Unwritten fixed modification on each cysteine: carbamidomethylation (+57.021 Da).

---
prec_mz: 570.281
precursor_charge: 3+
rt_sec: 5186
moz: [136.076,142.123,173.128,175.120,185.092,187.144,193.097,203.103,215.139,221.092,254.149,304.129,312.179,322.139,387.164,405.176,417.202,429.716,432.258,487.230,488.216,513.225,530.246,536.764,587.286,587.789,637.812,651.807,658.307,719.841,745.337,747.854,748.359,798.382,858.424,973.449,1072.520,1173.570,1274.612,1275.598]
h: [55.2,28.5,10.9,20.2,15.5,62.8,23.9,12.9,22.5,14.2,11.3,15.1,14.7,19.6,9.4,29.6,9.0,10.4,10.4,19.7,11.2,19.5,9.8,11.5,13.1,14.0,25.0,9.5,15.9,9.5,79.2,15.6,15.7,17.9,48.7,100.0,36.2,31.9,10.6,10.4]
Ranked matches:
1. TLEEVTGDQM[+15.9949]GVSGLR as its M+1 isotope: tentative, 40%
Observed mass: 1707.821 Da (M+1 peak)
Annotated peaks: 973.449 = b9; 187.144 = a2; 215.139 = b2; 175.120 = y1; 432.258 = y4

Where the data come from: Proteins were subjected to digestion with trypsin. Spectra were recorded on Q Exactive using HCD fragmentation.